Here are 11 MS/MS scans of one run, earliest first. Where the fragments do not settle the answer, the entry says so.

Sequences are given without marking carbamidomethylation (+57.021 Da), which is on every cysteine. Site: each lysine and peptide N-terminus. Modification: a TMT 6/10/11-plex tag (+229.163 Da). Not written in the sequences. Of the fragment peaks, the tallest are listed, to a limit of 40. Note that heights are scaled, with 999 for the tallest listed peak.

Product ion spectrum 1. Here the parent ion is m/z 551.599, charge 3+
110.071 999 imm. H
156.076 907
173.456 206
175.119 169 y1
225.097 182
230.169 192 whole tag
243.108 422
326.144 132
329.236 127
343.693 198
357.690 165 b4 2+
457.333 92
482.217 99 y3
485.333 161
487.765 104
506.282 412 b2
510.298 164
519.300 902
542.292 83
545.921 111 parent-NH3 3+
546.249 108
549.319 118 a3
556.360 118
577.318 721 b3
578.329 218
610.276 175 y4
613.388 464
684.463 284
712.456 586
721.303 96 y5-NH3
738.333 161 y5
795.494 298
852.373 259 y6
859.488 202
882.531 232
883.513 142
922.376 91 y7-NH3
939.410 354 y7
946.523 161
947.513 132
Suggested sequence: FEAHSNQQFCR (near certain)

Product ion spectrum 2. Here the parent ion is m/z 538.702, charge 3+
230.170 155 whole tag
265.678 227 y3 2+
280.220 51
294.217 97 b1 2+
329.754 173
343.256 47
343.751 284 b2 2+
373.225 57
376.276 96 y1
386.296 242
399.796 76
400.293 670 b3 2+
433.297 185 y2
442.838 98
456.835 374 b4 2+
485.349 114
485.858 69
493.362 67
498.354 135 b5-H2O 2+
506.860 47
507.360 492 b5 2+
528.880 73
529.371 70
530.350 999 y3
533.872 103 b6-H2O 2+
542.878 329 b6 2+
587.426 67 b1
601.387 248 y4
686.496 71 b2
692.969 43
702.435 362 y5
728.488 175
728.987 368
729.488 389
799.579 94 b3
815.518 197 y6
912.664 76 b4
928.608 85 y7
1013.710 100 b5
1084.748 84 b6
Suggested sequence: KVIITAPGK (toss-up) / KVLITAPGK (toss-up)

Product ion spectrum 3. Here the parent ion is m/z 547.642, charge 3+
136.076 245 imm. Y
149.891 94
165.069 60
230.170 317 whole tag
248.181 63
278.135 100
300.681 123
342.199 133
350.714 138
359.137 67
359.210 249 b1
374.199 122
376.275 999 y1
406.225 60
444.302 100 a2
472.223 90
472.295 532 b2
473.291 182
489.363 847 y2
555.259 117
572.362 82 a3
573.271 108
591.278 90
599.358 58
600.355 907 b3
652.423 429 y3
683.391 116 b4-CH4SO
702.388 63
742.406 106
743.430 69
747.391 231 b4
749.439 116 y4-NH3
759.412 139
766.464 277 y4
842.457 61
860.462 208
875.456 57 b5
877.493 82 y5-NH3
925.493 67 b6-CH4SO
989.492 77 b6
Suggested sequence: EIQM[Oxidation]QNYLK (near certain)

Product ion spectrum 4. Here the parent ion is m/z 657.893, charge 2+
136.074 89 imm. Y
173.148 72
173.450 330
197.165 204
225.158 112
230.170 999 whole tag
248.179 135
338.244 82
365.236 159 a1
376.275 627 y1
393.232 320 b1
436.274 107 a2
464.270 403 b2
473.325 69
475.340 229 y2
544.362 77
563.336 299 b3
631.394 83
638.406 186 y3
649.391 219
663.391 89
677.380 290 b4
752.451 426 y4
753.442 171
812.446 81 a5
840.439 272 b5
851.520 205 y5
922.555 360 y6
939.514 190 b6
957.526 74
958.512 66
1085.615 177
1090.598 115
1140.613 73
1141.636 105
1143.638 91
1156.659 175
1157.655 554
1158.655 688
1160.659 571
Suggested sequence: YAVNYVK (near certain)

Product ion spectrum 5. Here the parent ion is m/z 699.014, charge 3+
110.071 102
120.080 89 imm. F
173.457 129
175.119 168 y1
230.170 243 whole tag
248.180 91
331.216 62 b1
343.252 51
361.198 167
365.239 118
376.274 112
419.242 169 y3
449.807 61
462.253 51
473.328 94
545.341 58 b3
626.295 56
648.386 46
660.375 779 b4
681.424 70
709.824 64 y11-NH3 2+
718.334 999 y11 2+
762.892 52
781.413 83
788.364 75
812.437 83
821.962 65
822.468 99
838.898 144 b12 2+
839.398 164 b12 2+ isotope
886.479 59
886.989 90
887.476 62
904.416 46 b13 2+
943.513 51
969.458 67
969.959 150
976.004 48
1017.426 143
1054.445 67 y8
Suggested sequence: TLTDPQRDEFEDMLR (near certain)

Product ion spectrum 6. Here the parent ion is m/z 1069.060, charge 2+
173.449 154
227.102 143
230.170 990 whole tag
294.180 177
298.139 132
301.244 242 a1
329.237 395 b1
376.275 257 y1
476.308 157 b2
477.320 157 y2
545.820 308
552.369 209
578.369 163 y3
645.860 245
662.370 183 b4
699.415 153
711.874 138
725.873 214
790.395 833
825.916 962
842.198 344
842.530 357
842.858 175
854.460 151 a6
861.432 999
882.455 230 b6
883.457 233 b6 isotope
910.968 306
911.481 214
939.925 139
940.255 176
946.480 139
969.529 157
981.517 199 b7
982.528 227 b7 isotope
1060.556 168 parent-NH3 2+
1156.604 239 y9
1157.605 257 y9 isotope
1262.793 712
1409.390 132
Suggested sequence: VFGEGYVSTGGFETTK (near certain)

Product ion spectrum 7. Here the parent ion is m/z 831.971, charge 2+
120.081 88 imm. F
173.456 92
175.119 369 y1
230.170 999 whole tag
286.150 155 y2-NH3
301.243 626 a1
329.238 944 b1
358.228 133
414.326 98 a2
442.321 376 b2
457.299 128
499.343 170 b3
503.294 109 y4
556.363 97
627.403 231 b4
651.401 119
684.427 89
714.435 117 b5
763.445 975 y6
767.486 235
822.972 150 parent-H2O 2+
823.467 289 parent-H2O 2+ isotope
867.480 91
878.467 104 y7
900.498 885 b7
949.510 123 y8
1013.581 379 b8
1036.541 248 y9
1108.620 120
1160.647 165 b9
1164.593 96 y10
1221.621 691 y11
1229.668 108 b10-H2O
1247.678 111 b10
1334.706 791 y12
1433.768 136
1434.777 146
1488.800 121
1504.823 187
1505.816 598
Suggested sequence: VIGQSADLFSLQR (near certain)

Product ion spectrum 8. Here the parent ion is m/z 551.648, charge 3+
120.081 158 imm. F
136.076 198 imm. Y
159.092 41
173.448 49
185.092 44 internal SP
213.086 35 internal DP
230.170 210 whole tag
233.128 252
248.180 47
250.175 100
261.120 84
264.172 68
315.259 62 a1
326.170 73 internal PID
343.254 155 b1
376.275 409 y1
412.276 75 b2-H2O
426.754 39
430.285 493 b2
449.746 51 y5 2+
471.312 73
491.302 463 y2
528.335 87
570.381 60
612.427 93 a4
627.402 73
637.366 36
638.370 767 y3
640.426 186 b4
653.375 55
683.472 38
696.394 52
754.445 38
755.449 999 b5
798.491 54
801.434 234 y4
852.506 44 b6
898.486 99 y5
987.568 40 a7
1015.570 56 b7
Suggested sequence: LSPIDPYFDK (near certain)

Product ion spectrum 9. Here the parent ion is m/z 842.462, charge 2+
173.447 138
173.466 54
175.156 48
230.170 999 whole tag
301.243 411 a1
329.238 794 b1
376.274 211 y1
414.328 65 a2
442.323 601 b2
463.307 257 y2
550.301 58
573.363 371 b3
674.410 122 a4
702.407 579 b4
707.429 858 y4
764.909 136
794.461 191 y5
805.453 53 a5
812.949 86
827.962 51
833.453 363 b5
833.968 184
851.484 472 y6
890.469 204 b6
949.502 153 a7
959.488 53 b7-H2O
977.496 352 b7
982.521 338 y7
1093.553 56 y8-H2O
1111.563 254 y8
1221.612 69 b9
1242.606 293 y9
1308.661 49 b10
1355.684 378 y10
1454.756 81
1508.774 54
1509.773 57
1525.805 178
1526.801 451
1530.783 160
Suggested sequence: VLMEMGSPFSK (near certain)

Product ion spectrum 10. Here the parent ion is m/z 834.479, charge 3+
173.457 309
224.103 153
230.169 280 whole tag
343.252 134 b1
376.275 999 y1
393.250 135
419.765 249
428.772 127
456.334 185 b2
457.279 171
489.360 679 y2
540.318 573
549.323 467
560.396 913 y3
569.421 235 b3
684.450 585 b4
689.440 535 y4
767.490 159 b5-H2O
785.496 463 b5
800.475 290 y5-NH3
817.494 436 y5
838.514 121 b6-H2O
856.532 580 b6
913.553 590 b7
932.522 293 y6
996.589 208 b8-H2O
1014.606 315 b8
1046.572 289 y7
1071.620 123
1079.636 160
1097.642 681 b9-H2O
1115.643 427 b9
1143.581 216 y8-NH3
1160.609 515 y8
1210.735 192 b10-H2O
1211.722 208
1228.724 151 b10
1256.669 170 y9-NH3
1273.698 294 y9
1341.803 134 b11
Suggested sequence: LLLDTAGTTILNNDQEALK (near certain)

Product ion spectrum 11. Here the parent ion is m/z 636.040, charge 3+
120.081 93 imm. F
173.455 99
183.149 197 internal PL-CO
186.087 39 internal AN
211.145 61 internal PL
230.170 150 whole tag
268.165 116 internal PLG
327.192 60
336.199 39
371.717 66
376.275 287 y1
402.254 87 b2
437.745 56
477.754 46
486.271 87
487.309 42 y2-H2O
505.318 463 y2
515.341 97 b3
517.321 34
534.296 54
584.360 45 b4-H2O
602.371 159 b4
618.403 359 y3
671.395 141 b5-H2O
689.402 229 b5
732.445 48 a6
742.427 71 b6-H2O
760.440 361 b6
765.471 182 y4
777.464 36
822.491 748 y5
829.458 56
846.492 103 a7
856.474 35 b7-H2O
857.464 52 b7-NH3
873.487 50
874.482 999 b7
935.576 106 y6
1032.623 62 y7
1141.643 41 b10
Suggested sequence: ATLSSANPLGFLEK (near certain)

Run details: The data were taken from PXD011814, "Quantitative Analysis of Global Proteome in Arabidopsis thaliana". The sample material stems from Arabidopsis thaliana. The sample: material: seedling. Digestion: trypsin. Measured on Q Exactive (HCD).